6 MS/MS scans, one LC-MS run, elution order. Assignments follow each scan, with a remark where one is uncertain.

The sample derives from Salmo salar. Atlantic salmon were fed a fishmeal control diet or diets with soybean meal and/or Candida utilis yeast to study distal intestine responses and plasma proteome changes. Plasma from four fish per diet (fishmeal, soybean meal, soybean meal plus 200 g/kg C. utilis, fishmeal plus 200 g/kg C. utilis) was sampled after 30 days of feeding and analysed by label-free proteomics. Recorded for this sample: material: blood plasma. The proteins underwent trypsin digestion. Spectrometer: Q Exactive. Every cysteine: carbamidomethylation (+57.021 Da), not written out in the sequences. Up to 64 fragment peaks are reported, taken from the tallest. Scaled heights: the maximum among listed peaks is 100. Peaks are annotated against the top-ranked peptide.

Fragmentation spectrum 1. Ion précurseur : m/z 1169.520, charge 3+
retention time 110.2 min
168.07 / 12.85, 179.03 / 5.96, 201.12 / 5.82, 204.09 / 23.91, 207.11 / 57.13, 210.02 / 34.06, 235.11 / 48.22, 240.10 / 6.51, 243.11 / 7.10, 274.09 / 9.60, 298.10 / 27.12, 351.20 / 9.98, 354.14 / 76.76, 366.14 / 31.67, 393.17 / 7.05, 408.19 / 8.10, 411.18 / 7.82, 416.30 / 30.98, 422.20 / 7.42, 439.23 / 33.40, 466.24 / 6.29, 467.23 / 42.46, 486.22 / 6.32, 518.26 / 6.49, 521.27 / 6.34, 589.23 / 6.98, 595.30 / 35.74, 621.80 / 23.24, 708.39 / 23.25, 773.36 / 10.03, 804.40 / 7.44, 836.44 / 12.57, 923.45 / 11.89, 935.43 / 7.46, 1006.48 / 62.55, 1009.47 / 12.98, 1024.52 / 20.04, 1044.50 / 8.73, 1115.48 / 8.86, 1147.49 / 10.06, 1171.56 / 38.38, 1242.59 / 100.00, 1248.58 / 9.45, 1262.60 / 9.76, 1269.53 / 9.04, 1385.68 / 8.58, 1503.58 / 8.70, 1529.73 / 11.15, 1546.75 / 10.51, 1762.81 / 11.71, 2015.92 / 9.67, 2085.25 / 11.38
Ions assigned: 416.30 (y3 +LRK) | 1044.50 (y8) | 1242.59 (y10 +PT) | 621.80 (y10++) | 1529.73 (y13 +TSV) | 235.11 (b2 +SF) | 366.14 (b3 +M) | 207.11 (a2) | 243.11 (int GNA) | 354.14 (int SHE)
Ranked matches:
#1 SFMMEGNADIFCLSGEWTSVPTCSHEDLRK with an M+2 precursor - 60%

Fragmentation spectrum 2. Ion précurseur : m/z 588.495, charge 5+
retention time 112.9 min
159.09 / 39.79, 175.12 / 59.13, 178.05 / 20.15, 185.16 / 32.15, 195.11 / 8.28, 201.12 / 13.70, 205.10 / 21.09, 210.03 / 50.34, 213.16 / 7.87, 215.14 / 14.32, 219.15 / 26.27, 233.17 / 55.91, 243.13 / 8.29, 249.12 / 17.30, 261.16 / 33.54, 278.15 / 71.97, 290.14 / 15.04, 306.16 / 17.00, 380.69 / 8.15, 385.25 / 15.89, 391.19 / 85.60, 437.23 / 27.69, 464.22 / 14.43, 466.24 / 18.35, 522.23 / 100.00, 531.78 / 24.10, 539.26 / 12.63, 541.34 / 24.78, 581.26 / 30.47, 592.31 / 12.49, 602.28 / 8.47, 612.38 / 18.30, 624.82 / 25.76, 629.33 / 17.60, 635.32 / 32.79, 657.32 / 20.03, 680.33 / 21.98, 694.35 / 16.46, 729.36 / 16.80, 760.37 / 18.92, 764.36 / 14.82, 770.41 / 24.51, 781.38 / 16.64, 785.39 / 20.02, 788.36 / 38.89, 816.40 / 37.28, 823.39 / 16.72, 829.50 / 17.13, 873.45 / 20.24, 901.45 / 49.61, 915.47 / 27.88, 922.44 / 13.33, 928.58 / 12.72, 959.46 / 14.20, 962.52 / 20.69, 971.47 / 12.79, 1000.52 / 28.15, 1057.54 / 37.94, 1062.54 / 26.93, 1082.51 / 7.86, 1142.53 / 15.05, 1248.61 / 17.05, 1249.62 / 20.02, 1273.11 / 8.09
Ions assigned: 278.15 (y2 +MK) | 464.22 (y4 +AD) | 592.31 (y5 +K) | 729.36 (y6 +H) | 816.40 (y7 +S) | 915.47 (y8 +V) | 1062.54 (y9 +F) | 531.78 (y9++) | 1248.61 (y10 +W) | 624.82 (y10++) | 602.28 (b5) | 788.36 (b6 +W) | 901.45 (b7 +I) | 1000.52 (b8 +V) | 1057.54 (b9 +G) | 781.38 (b14++) | 823.39 (y14-NH3++) | 629.33 (b11-H2O++) | 680.33 (b12-NH3++) | 760.37 (a6) | 873.45 (a7) | 159.09 (imm W) | 1249.62 (y10 isotope)
Ranked matches:
#1 MAGRWWIVGFATNAQWFVSHKADMK with an M+1 precursor - 98%
Calculated mass: 2936.4367 Da; Explained intensity: 38%

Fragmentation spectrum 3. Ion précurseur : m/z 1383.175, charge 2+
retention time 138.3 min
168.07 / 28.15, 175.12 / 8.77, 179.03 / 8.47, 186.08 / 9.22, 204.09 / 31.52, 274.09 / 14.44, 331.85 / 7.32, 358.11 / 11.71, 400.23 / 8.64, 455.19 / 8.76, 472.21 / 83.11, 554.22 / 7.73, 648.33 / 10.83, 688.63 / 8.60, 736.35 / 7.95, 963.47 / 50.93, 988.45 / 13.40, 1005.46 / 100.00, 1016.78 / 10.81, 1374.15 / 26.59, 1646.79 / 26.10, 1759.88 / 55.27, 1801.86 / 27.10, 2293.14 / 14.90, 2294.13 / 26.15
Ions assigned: 175.12 (y1 +R) | 648.33 (y5) | 963.47 (y8 +VSE) | 1646.79 (y14) | 1759.88 (y15 +I) | 2293.14 (y20) | 472.21 (b4) | 1005.46 (b9) | 1801.86 (b16) | 455.19 (b4-NH3) | 1374.15 (precursor-NH3++) | 2294.13 (y20 isotope)
Ranked matches:
#1 RAEDGIFTDIPFNIPDVSEMGVWR with an M+1 precursor - 90%
Calculated mass: 2763.3327 Da; Explained intensity: 72%

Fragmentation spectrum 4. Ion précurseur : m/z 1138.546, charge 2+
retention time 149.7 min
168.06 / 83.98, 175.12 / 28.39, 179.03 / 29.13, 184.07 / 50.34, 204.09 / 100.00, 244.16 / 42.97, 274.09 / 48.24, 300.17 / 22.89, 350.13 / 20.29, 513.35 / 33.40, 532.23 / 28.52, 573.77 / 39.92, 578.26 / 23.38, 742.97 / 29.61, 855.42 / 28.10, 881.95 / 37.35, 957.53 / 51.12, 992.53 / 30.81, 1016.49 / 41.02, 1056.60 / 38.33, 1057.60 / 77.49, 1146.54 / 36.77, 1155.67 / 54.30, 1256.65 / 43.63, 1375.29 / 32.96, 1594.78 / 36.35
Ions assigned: 244.16 (y2 +PK) | 513.35 (y4 +RL) | 957.53 (y8) | 1056.60 (y9 +V) | 1155.67 (y10 +V) | 350.13 (int SDF) | 1057.60 (y9 isotope)
Ranked matches:
#1 MSISDFYCDVVSELDRLPK with an M+2 precursor - 90%
Calculated mass: 2273.0708 Da; Explained intensity: 29%

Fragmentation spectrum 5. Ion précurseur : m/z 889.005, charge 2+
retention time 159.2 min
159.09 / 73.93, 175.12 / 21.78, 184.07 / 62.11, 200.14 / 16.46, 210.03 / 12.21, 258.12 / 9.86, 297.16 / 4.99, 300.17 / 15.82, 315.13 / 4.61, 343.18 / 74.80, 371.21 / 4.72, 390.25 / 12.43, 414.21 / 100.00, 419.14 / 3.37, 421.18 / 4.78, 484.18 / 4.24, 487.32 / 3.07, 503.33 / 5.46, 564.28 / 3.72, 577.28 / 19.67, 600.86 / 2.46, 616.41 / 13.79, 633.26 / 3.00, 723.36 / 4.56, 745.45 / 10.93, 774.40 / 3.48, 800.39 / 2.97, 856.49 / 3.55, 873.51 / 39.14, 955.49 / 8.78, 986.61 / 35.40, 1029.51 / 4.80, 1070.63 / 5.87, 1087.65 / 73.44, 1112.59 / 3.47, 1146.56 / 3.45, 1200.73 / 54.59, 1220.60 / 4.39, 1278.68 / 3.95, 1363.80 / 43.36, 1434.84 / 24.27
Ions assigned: 175.12 (y1 +R) | 390.25 (y3 +SK) | 503.33 (y4 +L) | 616.41 (y5 +L) | 745.45 (y6 +E) | 873.51 (y7 +Q) | 986.61 (y8 +I) | 1087.65 (y9 +T) | 1200.73 (y10 +L) | 600.86 (y10++) | 1363.80 (y11 +Y) | 1434.84 (y12 +A) | 343.18 (b2 +[Carbamyl]-LW) | 414.21 (b3 +A) | 577.28 (b4 +Y) | 856.49 (y7-NH3) | 1070.63 (y9-NH3) | 258.12 (int WA) | 159.09 (imm W)
Ranked matches:
#1 [Carbamyl]-LWAYLTIQELLSKR - 85%
Calculated mass: 1775.9934 Da; Explained intensity: 77%

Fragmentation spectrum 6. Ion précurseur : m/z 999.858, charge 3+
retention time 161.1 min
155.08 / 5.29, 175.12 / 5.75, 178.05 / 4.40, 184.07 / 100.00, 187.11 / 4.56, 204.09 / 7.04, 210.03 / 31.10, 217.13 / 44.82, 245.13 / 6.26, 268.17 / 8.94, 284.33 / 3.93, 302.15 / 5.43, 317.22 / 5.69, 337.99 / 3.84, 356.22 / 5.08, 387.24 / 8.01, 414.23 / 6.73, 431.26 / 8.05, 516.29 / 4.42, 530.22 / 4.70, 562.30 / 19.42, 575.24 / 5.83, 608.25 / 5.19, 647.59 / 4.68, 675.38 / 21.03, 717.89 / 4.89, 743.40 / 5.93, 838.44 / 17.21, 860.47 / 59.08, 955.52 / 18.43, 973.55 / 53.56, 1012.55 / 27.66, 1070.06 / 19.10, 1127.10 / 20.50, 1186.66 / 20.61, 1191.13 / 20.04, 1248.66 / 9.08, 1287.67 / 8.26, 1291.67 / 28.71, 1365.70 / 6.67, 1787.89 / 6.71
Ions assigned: 317.22 (y3 +GLK) | 431.26 (y4 +N) | 562.30 (y5 +M) | 675.38 (y6 +L) | 860.47 (y8 +GQ) | 973.55 (y9 +I) | 1186.66 (y11 +NV) | 955.52 (y17++) | 1012.55 (y18++ +N) | 1070.06 (y19++ +D) | 1191.13 (y21++ +EL) | 1291.67 (y23++ +SN) | 268.17 (b3 +LGP) | 414.23 (y4-NH3) | 155.08 (int GP) | 217.13 (int PF-CO) | 245.13 (int PF) | 302.15 (int GPF) | 575.24 (int PFSNE)
Ranked matches:
#1 LGPFSNELDNPLREIDNVIGQLMNGLK with an M+1 precursor - 98%
Calculated mass: 2995.5437 Da; Explained intensity: 59%